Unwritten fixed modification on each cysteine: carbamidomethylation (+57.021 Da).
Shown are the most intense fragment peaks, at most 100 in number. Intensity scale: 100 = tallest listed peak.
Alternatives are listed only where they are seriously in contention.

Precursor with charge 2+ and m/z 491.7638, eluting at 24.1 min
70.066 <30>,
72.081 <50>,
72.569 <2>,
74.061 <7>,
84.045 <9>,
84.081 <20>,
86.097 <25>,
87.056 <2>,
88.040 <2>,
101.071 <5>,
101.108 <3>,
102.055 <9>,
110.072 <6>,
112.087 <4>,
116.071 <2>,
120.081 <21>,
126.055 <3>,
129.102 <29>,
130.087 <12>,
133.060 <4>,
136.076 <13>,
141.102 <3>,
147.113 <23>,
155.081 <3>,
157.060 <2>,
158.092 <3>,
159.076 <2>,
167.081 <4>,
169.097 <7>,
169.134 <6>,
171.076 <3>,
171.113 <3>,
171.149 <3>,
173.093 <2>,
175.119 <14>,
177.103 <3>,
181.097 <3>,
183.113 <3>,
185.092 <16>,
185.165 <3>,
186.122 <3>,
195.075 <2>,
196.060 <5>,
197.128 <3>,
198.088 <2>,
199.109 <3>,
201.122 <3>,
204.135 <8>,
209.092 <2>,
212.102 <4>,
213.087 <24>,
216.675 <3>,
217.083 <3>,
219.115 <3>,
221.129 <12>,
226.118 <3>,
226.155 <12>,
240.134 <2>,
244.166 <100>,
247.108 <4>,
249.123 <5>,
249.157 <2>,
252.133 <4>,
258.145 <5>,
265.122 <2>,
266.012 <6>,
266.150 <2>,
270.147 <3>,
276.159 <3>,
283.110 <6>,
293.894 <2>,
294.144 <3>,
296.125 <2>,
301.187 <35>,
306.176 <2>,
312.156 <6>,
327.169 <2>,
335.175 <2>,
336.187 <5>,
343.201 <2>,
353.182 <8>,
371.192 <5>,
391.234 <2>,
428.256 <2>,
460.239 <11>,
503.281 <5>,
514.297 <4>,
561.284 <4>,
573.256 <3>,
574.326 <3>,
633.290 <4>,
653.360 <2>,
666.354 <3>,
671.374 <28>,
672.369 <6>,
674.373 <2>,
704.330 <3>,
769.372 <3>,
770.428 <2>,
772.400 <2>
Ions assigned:
ion	m/z
y1	147.113
y2	204.135
y3	301.187
y5	503.281
y6	574.326
y7	671.374
y7^2	336.187
b2	213.087
b3	312.156
y1-H2O	129.102
y1-NH3	130.087
y2-H2O	186.122
y7-H2O	653.360
b2-H2O	195.075
b3-H2O	294.144
a1	88.040
a2	185.092
PAT-H2O internal	252.133
PAT internal	270.147
PATT internal	371.192
Imm-P	70.066
Imm-V	72.081
Imm-T	74.061
Imm-K-NH3	84.081
Imm-K	101.108
ID: DPVPATTPGK
Confidence: very strong, 99%
Alternative assignments: none in contention
Chemical formula: C43H71N11O15; Monoisotopic mass: 981.5131 Da; Precursor error: -0.1 ppm; Matched intensity: 43%; Bonds covered: 7 of 9; Source protein: Unconventional myosin-Vb (MYO5B, Q9ULV0); Residues: 597-606; Species: Homo sapiens; Order not shown by the fragments: D1-P2

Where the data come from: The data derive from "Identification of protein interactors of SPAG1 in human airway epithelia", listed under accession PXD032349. Origin (species): Homo sapiens. Enzyme: trypsin. Instrument = Q Exactive HF; fragmentation = HCD.